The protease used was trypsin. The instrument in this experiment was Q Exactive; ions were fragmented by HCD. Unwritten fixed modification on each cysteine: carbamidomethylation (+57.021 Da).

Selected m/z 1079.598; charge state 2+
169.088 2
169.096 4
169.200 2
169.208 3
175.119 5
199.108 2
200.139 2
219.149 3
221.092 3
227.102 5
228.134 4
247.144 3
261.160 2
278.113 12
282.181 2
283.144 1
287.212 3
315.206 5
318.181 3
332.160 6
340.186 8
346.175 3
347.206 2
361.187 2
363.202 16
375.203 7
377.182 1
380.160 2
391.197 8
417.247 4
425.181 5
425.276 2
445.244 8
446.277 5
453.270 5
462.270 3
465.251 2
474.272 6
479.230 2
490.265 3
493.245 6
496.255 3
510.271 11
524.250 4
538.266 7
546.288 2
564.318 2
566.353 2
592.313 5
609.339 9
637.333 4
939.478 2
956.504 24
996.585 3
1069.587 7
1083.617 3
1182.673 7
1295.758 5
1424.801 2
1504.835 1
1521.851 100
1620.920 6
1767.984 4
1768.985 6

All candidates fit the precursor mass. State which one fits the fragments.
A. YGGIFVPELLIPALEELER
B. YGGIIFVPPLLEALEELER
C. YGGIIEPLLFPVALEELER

A
Count of matched b and y ions: 16 for A, 7 for B and 7 for C.

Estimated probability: 0.99
Marked peaks: int PA 169.096 | y1 175.119 | int PE-CO 199.108 | int FV-CO 219.149 | b2 221.092 | int PE 227.102 | int GGI 228.134 | int FV 247.144 | int IF 261.160 | b3 278.113 | int IPA 282.181 | int GIF 318.181 | int PEL 340.186 | a4 363.202 | int GGIF 375.203 | b4 391.197 | y3 417.247 | int PELL 453.270 | a5 510.271 | b5 538.266 | y4 546.288 | int PELLI 566.353 | a6 609.339 | b6 637.333 | y8-NH3 939.478 | y8 956.504 | y9 1069.587 | y10 1182.673 | y11 1295.758 | y12 1424.801 | y13-NH3 1504.835 | y13 1521.851 | y14 1620.920 | y15 1767.984 | y15 13C 1768.985